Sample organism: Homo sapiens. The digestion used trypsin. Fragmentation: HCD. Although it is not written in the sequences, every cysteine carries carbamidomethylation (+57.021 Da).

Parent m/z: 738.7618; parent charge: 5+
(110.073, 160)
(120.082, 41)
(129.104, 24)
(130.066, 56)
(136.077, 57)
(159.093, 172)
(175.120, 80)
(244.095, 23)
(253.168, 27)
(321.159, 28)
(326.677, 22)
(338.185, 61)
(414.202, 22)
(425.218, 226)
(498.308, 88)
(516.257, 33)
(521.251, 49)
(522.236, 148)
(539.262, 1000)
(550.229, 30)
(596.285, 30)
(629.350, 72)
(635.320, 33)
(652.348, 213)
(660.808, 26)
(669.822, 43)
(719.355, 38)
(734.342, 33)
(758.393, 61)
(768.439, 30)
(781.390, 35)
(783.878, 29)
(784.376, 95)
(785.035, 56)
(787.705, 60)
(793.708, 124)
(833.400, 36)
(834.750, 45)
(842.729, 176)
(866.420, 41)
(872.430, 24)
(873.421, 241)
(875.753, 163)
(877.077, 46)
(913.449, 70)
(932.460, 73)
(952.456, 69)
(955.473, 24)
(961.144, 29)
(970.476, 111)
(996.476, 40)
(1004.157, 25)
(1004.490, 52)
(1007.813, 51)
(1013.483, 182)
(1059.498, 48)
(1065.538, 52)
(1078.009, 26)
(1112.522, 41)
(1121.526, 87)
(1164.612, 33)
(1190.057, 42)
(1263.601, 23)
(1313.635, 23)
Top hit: LRVEMEDWEGNLRYAEYSHFVLGNELNSYR (confidence 99%)
Molecular formula: C164H241N45O51S
Calculated monoisotopic mass: 3688.7369 Da
Precursor error: +9.7 ppm
Backbone bonds with an ion: 20 of 29
From protein: Angiopoietin-related protein 7 (ANGPTL7, O43827)
Observed mass: 3688.773 Da
Peak labels:
H immonium	110.07
F immonium	120.08
Y immonium	136.08
W immonium	159.09
y1	175.12
int(NE)	244.10
b2-NH3	253.17
y2-NH3	321.16
y5++	326.68
y2	338.19
int(EGNL)	414.20
y3	425.22
b4	498.31
y4-H2O	521.25
y4-NH3	522.24
y4	539.26
b5	629.35
y5-NH3	635.32
y5	652.35
b6	758.39
y6	781.39
b19+++	793.71
y21+++	834.75
b20+++	842.73
b7	873.42
b21+++	875.75
b22+++	913.45
b23+++	932.46
y8	952.46
b24+++	970.48
b16++	996.48
b25+++	1013.48
b8	1059.50
y9	1065.54
b17++	1078.01
b18-H2O++	1112.52
b18++	1121.53
y10	1164.61
b19++	1190.06
b20++	1263.60